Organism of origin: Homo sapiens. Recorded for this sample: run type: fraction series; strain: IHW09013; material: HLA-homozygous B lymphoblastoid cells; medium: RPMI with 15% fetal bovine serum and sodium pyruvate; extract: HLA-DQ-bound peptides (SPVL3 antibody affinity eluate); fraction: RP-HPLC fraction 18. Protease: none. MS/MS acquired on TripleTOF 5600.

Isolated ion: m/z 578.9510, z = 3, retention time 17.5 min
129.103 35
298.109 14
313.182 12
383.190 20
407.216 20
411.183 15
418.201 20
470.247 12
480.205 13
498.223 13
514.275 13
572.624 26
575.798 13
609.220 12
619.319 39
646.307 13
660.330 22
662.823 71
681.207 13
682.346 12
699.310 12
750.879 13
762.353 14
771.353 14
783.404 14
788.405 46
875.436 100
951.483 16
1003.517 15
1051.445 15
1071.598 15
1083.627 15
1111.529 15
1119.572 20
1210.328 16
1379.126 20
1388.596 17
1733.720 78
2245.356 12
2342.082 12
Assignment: [Gln->pyro-Glu]-QADLSSFKSQELNER
Conf.: confident, 99%
Other candidates: -
Calculated mass: 1733.8220 Da | Cleavages seen: 9 of 14 | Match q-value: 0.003 | Taxon: Homo sapiens
Annotation:
298.109 → b3
383.190 → a4
411.183 → b4
418.201 → y3
480.205 → b5-H2O
498.223 → b5
514.275 → y4-NH3
575.798 → y9²⁺
619.319 → y10²⁺
660.330 → y5
662.823 → y11²⁺
771.353 → y6-NH3
788.405 → y6
875.436 → y7
1003.517 → y8